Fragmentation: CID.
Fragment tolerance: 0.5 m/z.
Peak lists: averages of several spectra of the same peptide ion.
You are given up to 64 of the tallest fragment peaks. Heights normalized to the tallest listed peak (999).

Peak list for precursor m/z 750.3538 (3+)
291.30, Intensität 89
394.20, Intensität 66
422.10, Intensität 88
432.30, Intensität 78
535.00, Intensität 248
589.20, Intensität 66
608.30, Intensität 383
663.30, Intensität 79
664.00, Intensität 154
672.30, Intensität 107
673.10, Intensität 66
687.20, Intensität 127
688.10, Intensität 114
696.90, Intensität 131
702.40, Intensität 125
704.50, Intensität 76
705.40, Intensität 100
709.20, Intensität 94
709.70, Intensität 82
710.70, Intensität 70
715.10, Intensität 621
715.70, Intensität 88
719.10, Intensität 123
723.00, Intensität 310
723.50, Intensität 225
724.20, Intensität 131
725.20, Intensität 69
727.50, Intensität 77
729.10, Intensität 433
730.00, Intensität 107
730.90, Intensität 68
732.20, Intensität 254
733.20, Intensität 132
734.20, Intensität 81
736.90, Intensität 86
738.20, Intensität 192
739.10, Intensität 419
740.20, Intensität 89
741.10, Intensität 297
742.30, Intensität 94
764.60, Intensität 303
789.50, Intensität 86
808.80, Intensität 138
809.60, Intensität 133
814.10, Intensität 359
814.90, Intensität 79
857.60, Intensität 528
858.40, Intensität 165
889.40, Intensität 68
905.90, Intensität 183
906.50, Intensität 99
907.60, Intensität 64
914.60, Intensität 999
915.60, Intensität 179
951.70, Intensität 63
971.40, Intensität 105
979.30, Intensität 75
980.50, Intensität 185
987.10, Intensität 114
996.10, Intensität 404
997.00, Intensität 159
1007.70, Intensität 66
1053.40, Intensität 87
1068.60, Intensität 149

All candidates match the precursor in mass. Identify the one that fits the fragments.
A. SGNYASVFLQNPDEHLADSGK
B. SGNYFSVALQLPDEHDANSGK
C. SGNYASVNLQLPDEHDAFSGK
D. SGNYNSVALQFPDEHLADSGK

D, that is, SGNYNSVALQFPDEHLADSGK.

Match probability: 99%
Fragment assignments: 291.30 is y3 +SGK, 727.50 is y7, 971.40 is y9 +DE, 1068.60 is y10 +P, 535.00 is y10^2, 608.30 is y11^2 +F, 672.30 is y12^2 +Q, 729.10 is y13^2 +L, 764.60 is y14^2 +A, 814.10 is y15^2 +V, 857.60 is y16^2 +S, 914.60 is y17^2 +N, 996.10 is y18^2 +Y, 1053.40 is y19^2 +N, 422.10 is b4, 906.50 is b9, 663.30 is y12-H2O^2, 889.40 is b9-NH3, 394.20 is a4, 907.60 is b9 M+1